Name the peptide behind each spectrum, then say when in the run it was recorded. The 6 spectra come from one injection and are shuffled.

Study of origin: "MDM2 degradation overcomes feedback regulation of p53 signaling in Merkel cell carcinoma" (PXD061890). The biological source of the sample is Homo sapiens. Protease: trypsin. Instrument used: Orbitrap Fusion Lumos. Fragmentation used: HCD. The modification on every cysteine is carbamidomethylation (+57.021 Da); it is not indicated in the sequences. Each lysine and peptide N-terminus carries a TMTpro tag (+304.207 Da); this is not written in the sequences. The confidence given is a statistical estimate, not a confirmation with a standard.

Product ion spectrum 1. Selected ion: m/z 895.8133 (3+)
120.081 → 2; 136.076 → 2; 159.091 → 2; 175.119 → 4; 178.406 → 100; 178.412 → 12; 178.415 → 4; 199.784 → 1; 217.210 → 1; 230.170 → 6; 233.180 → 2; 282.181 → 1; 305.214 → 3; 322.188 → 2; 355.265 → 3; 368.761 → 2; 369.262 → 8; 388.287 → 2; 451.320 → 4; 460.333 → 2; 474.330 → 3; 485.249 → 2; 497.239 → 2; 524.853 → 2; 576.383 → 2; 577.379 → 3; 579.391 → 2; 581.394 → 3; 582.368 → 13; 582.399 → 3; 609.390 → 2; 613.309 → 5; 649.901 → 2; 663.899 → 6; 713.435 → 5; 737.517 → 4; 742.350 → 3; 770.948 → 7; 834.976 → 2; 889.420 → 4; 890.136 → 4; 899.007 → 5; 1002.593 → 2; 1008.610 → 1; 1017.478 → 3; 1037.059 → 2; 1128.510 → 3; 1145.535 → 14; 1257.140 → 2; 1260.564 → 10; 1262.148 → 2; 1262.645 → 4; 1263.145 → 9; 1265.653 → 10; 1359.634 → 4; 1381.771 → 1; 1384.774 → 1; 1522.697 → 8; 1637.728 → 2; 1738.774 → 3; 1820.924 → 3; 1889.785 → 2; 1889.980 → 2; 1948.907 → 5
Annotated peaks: 175.119: y1 +R, 322.188: y2 +F, 485.249: y3 +Y, 613.309: y4 +Q, 742.350: y5 +E, 889.420: y6 +F, 1017.478: y7 +Q, 1145.535: y8 +Q, 1260.564: y9 +D, 1359.634: y10 +V, 1522.697: y11 +Y, 1637.728: y12 +D, 1738.774: y13 +T, 1948.907: y15 +PI, 737.517: b1 +K, 369.262: b1(2+), 474.330: b3(2+) +PI, 524.853: b4(2+) +T, 582.368: b5(2+) +D, 663.899: b6(2+) +Y, 713.435: b7(2+) +V, 770.948: b8(2+) +D, 834.976: b9(2+) +Q, 899.007: b10(2+) +Q, 1037.059: b12(2+) +FE, 1128.510: y8-17, 890.136: prec-17(3+), 120.081: imm(F), 136.076: imm(Y), 305.214: intact tag
Putative peptide: KPITDYVDQQFEQYFR
Reliability: very high, 99%
Eluted at 73.1 min

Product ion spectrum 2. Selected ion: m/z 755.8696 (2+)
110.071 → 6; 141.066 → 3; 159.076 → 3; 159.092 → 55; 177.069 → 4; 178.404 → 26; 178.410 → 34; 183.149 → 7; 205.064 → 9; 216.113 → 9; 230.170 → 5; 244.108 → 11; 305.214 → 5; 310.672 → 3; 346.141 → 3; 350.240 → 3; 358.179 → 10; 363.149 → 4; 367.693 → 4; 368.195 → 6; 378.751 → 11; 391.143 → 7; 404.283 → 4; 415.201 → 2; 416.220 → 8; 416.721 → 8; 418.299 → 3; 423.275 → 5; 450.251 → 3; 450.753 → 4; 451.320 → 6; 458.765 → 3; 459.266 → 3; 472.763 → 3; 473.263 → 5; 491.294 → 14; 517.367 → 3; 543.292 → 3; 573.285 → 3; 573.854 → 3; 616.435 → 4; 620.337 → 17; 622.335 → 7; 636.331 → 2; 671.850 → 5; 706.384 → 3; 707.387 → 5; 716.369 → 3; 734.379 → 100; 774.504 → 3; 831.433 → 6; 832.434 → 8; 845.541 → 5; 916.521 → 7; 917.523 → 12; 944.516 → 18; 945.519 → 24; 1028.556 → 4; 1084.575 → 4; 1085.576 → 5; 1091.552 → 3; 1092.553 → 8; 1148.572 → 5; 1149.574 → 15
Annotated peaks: 491.294: b1 +W, 620.337: b2 +E, 734.379: b3 +N, 831.433: b4 +P, 944.516: b5 +L, 1091.552: b6 +M(ox), 1148.572: b7 +G, 159.076: y2-18, 716.369: b3-18, 1084.575: b7-64, 706.384: a3, 916.521: a5, 358.179: internal PLM(ox), 391.143: internal M(ox)GW, 415.201: internal PLM(ox)G, 159.092: imm(W), 305.214: intact tag, 1085.576: b7-64 isotope
Putative peptide: WENPLM(ox)GWAS
Reliability: very high, 99%
Eluted at 68.8 min

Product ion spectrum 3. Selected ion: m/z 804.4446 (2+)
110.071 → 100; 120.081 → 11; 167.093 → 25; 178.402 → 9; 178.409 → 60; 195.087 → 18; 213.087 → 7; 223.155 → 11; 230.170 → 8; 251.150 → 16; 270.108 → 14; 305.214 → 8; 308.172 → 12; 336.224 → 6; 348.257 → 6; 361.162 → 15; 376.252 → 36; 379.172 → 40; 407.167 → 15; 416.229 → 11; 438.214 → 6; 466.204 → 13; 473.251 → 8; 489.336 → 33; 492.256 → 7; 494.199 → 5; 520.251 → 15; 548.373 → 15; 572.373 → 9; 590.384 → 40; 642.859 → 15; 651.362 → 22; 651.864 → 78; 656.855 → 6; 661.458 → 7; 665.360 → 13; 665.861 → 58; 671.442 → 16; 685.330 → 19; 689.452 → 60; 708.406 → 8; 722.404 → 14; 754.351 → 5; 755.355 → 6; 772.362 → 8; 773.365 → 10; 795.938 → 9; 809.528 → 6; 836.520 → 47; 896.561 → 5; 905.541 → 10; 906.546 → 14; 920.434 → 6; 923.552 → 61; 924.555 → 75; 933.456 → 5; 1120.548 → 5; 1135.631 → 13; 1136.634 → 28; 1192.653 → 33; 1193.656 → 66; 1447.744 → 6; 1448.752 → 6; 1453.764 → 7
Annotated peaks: 416.229: y3 +HLF, 473.251: y4 +G, 685.330: y6 +PD, 772.362: y7 +S, 376.252: b1 +A, 489.336: b2 +I, 590.384: b3 +T, 689.452: b4 +V, 836.520: b5 +F, 923.552: b6 +S, 1135.631: b8 +PD, 1192.653: b9 +G, 665.360: b10(2+) +H, 754.351: y7-18, 572.373: b3-18, 671.442: b4-18, 905.541: b6-18, 348.257: a1, 661.458: a4, 167.093: internal GH-28, 195.087: internal GH, 213.087: internal PD, 223.155: internal HL-28, 251.150: internal HL, 270.108: internal PDG, 308.172: internal GHL, 407.167: internal PDGH, 520.251: internal PDGHL, 110.071: imm(H), 120.081: imm(F), 305.214: intact tag
Putative peptide: AITVFSPDGHLF
Reliability: very high, 99%
Eluted at 75.8 min

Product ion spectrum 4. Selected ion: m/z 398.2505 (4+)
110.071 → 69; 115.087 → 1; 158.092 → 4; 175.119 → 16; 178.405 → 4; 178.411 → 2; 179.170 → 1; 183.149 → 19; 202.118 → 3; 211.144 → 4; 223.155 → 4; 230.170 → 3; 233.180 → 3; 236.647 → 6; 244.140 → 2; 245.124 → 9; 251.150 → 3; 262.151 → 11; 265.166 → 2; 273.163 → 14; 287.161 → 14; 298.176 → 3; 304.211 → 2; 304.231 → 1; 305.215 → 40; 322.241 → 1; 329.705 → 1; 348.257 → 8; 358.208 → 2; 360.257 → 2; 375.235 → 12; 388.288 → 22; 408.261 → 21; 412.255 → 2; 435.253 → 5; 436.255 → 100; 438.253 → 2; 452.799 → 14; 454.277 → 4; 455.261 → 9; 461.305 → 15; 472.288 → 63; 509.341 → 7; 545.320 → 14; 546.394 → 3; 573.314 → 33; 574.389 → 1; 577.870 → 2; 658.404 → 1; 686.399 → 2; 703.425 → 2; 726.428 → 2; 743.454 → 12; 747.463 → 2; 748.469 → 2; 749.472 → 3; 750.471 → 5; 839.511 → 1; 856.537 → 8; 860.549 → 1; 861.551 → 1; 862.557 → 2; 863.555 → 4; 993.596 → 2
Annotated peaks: 175.119: y1 +R, 262.151: y2 +S, 375.235: y3 +I, 472.288: y4 +P, 236.647: y4(2+), 452.799: y5(2+) +K, 509.341: y6(2+) +L, 577.870: y7(2+) +H, 436.255: b1 +M, 573.314: b2 +H, 287.161: b2(2+), 686.399: b3 +L, 158.092: y1-17, 244.140: y2-18, 245.124: y2-17, 358.208: y3-17, 454.277: y4-18, 455.261: y4-17, 408.261: a1, 545.320: a2, 658.404: a3, 183.149: internal PI-28, 211.144: internal PI, 223.155: internal HL-28, 251.150: internal HL, 298.176: internal PIS, 546.394: internal LK, 110.071: imm(H), 305.215: intact tag
Putative peptide: MHLKPISR
Reliability: very high, 99%
Eluted at 14.1 min

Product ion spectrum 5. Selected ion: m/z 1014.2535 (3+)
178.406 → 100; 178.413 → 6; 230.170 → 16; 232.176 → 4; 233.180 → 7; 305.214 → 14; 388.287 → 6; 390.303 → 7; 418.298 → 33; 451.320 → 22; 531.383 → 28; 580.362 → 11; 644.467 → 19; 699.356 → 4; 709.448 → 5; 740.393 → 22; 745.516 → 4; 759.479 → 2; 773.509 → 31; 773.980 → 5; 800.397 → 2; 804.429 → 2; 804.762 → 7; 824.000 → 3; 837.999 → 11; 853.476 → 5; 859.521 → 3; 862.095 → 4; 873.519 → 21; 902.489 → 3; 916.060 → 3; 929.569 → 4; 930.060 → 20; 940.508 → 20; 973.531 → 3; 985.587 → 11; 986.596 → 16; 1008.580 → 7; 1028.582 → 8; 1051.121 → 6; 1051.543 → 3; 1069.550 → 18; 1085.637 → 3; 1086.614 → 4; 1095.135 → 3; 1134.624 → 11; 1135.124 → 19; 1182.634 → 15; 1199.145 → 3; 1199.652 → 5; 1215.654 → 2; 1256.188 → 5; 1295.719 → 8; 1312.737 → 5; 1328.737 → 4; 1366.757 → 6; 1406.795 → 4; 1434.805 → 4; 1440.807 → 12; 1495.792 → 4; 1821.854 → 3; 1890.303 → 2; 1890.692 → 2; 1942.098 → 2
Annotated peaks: 451.320: y1 +K, 580.362: y2 +E, 740.393: y3 +C, 853.476: y4 +L, 940.508: y5 +S, 1069.550: y6 +E, 1182.634: y7 +I, 1295.719: y8 +L, 1366.757: y9 +A, 1495.792: y10 +E, 1028.582: y12(2+) +KQ, 1134.624: y14(2+) +PD, 1199.145: y15(2+) +E, 418.298: b1 +L, 531.383: b2 +I, 644.467: b3 +L, 773.509: b4 +E, 985.587: b6 +PD, 709.448: b7(2+) +K, 837.999: b9(2+) +QE, 873.519: b10(2+) +A, 930.060: b11(2+) +L, 986.596: b12(2+) +I, 1051.121: b13(2+) +E, 1051.543: y6-18, 1085.637: b14-18(2+), 390.303: a1, 745.516: a4, 1008.580: prec-17(3+), 902.489: internal PDKQE, 973.531: internal PDKQEA, 305.214: intact tag, 1135.124: y14(2+) isotope, 1199.652: y15(2+) isotope
Putative peptide: LILEPDKQEALIESLCEK
Reliability: very high, 99%
Eluted at 80.9 min

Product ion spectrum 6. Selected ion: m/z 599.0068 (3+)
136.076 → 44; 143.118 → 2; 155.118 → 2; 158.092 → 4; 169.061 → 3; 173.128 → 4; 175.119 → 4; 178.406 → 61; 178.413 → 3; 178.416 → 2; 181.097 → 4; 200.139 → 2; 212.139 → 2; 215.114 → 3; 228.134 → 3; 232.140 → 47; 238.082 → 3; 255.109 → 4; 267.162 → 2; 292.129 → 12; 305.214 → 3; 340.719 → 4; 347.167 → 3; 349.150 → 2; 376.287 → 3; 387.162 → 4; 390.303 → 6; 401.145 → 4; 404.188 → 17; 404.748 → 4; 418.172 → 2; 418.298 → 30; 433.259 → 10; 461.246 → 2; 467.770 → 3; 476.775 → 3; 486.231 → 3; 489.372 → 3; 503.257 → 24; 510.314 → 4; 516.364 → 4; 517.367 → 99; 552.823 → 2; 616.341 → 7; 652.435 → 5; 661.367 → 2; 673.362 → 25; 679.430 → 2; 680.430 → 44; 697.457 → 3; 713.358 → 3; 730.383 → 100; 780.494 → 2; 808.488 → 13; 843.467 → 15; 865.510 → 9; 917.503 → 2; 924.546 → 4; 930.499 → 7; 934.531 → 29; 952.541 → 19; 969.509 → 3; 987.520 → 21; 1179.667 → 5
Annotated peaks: 175.119: y1 +R, 232.140: y2 +G, 347.167: y3 +D, 404.188: y4 +G, 503.257: y5 +V, 616.341: y6 +I, 673.362: y7 +G, 730.383: y8 +G, 843.467: y9 +I, 930.499: y10 +S, 987.520: y11 +G, 418.298: b1 +L, 517.367: b2 +V, 680.430: b3 +Y, 808.488: b4 +Q, 865.510: b5 +G, 952.541: b6 +S, 1179.667: b9 +IGG, 158.092: y1-17, 215.114: y2-17, 387.162: y4-17, 486.231: y5-17, 713.358: y8-17, 969.509: y11-18, 934.531: b6-18, 390.303: a1, 489.372: a2, 652.435: a3, 780.494: a4, 924.546: a6, 228.134: internal IGG, 292.129: internal YQ, 349.150: internal YQG, 136.076: imm(Y), 305.214: intact tag
Putative peptide: LVYQGSIGGIVGDGR
Reliability: very high, 99%
Eluted at 46.0 min